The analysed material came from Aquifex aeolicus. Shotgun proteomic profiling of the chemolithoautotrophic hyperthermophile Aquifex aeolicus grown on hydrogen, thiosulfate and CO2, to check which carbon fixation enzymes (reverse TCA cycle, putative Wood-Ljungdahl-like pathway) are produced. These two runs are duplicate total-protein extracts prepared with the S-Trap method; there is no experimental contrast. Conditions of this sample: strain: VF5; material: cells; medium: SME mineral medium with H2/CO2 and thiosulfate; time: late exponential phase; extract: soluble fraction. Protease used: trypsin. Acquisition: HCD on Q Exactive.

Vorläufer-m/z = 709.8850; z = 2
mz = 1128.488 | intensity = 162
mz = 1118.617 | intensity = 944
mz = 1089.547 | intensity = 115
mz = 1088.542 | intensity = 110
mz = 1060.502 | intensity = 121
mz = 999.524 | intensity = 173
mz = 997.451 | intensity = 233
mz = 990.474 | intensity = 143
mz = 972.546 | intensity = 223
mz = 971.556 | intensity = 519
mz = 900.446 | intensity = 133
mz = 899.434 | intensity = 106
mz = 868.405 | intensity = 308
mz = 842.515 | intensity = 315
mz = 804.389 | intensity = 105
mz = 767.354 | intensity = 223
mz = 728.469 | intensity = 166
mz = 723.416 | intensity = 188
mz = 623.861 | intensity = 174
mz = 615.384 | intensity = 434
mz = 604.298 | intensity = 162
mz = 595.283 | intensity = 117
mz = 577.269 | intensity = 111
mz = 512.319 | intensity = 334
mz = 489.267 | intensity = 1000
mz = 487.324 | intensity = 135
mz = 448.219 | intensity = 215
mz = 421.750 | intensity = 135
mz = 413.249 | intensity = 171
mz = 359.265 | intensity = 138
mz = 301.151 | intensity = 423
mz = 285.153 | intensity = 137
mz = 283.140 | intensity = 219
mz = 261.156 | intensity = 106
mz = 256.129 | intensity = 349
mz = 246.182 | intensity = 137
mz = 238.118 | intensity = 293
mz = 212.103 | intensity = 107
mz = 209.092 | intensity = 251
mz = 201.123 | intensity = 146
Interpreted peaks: y2 +VK at 246.182; y3 +L at 359.265; y4 +Q at 487.324; y6 +GA at 615.384; y7 +I at 728.469; y8 +N at 842.515; y9 +E at 971.556; y10 +F at 1118.617; y11^2+ +K at 623.861; b2 +(+57.02)-DK at 301.151; b3 +F at 448.219; b4 +E at 577.269; b6 +NI at 804.389; b9 +GAQ at 1060.502; y8-NH3^2+ at 413.249; b2-H2O at 283.140; int(NIG) at 285.153
Ranking:
1) (+57.02)-DKFENIGAQLVK (very likely)
Formula: C63H103N17O20
Calculated monoisotopic mass: 1417.7565 Da
Precursor mass error: -0.8 ppm
Explained intensity: 47%
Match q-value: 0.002
Protein: Chaperonin GroEL (groEL, O67943)
Residues: 64-75
Measured neutral mass: 1417.755 Da